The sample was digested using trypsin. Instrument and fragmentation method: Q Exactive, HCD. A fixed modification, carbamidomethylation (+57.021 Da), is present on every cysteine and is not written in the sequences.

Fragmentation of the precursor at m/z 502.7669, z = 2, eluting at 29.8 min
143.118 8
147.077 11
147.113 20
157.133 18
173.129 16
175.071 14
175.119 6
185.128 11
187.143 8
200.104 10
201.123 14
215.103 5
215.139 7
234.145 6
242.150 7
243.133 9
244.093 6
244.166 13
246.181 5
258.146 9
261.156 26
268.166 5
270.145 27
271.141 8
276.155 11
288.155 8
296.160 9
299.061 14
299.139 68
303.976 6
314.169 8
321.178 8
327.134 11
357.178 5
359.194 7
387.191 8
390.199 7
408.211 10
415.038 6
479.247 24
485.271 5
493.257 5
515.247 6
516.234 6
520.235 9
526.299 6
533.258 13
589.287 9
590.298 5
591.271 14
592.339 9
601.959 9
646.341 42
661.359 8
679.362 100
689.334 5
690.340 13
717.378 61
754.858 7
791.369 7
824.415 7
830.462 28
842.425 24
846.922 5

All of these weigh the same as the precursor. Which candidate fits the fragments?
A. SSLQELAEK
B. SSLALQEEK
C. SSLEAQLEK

B.

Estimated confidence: 99%
Labelled peaks:
147.113: y_1
276.155: y_2
533.258: y_4
646.341: y_5
717.378: y_6
830.462: y_7
175.071: b_2
288.155: b_3
359.194: b_4
258.146: y_2-H2O
387.191: y_3-H2O
515.247: y_4-H2O
516.234: y_4-NH3
270.145: b_3-H2O
147.077: a_2
Probable second peptide in the scan: YYSIASSSK, charge 2, m/z 503.25; its peaks: y_2 234.145, y_3 321.178, b_2 327.134, y_4 408.211, y_5 479.247, y_7 679.362, y_8 842.425